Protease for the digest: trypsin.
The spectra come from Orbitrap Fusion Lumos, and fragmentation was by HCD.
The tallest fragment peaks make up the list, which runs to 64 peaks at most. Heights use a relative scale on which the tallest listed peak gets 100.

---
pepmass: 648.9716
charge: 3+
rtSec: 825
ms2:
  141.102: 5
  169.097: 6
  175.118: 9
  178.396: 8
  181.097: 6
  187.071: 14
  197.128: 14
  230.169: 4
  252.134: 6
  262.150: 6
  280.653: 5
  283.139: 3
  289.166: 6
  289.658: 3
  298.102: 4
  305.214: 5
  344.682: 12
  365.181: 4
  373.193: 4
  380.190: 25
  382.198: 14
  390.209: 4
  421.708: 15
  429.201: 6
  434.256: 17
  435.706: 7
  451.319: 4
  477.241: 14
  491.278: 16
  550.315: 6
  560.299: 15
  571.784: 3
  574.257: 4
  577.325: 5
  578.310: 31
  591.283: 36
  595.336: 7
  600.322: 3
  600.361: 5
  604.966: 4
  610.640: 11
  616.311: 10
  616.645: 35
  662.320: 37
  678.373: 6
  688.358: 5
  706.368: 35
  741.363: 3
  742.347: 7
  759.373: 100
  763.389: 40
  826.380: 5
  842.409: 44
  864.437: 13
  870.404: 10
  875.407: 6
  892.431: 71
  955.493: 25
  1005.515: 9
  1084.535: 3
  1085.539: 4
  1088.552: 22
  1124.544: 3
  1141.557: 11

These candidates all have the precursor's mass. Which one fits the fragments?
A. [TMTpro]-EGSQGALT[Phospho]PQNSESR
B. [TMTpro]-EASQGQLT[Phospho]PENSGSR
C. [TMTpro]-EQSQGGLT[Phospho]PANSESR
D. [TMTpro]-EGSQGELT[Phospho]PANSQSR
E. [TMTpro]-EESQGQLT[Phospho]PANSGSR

Option: D; peptide: [TMTpro]-EGSQGELT[Phospho]PANSQSR.

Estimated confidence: firm
Matched peaks:
mz,ion
759.373,y7
892.431,b6
842.409,y8-H3PO4
763.389,b5
662.320,y6
591.283,y5
706.368,b4
578.310,b3
380.190,y7++
955.493,y9-H3PO4
1088.552,b8-H3PO4
434.256,b1
491.278,b2
560.299,b3-H2O
421.708,y8-H3PO4++
477.241,y4
187.071,int. GE
864.437,a6
1141.557,y11-H3PO4
616.311,prec-H3PO4+++
1005.515,b7
175.118,y1
742.347,y7-NH3
678.373,a4
262.150,y2
550.315,a3
875.407,b6-NH3
169.097,int. PA
688.358,b4-H2O
141.102,int. PA-CO
305.214,tag ion
1085.539,y10-H3PO4 isotope
390.209,y3
574.257,y5-NH3
1084.535,y10-H3PO4
283.139,int. PAN
741.363,y7-H2O